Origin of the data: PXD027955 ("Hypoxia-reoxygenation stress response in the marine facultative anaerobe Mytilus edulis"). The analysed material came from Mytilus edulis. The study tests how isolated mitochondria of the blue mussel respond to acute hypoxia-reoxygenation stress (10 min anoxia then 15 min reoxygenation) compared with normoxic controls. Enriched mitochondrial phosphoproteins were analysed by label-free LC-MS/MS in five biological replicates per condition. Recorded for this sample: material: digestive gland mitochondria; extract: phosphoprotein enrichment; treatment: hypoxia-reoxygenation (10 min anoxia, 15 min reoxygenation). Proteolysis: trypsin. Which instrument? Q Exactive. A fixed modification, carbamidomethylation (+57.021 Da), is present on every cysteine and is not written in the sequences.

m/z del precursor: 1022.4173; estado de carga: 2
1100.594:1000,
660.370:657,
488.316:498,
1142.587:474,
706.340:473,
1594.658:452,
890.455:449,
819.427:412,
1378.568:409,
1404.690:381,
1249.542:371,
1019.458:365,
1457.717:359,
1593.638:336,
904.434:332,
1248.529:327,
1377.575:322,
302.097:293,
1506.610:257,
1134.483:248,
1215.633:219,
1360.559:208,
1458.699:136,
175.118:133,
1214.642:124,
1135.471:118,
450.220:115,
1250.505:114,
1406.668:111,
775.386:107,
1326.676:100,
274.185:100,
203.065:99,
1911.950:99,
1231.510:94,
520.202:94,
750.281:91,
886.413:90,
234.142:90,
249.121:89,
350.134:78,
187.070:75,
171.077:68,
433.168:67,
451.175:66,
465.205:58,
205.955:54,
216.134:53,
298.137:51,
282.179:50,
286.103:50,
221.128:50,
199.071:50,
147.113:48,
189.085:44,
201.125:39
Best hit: SDFTSEENDDEDGDTLVR - 99%
Molecular formula: C81H122N22O40; Calculated monoisotopic mass: 2042.8189 Da; Cleavages seen: 14 of 17; Protein match: Anion exchange protein (MEDL_18533, A0A8S3R493); Protein's organism: Mytilus edulis; Residues whose order the peaks leave open: S1-D2, G13-D14, T15-L16
Annotated peaks: 175.118 y1; 274.185 y2; 488.316 y4; 660.370 y6; 775.386 y7; 904.434 y8; 1019.458 y9; 1134.483 y10; 1248.529 y11; 1377.575 y12; 1506.610 y13; 1593.638 y14; 203.065 b2; 350.134 b3; 451.175 b4; 886.413 y8-18; 1231.510 y11-17; 1360.559 y12-17; 433.168 b4-18; 520.202 b5-18; 302.097 internal EDG; 1249.542 y11 M+1; 1378.568 y12 M+1